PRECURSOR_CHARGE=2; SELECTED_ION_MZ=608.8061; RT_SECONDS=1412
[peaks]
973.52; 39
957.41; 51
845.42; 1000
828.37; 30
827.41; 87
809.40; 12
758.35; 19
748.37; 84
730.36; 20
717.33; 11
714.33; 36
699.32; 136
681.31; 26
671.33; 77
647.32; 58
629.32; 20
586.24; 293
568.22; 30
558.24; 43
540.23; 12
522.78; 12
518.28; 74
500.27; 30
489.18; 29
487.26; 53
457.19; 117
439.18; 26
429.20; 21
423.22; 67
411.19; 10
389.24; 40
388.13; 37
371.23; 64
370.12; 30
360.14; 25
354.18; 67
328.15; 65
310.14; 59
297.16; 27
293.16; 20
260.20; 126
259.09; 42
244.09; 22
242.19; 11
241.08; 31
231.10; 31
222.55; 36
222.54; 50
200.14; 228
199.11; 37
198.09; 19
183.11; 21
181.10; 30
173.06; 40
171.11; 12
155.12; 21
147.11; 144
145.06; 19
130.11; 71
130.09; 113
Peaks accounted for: 130.09 y1-NH3 | 145.06 a2 | 147.11 y1 | 171.11 internal PT-CO | 173.06 b2 | 181.10 internal PT-H2O | 199.11 internal PT | 200.14 internal AK | 231.10 internal TE | 241.08 internal EE-H2O | 242.19 y2-H2O | 244.09 b3 | 259.09 internal EE | 260.20 y2 | 310.14 internal PTE-H2O | 328.15 internal PTE | 354.18 b4-H2O | 360.14 internal TEE | 370.12 internal EEE-H2O | 371.23 y3-H2O | 388.13 internal EEE | 389.24 y3 | 423.22 y7²⁺ | 457.19 internal PTEE | 487.26 y8²⁺ | 489.18 internal TEEE | 500.27 y4-H2O | 518.28 y4 | 522.78 y9²⁺ | 586.24 internal PTEEE | 629.32 y5-H2O | 647.32 y5 | 699.32 internal PTEEEL | 730.36 y6-H2O | 748.37 y6 | 827.41 y7-H2O | 828.37 b8 | 845.42 y7 | 957.41 b9 | 973.52 y8
Candidates:
1. GDAKPTEEELK	0.75
Precursor neutral mass: 1215.598 Da

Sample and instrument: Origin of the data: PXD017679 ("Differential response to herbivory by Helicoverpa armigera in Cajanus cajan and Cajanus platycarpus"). In terms of species, the sample is from Cajanus cajan. Experimental condition: material: leaf. The protein sample was treated with trypsin for digestion. The instrument was Q Exactive HF.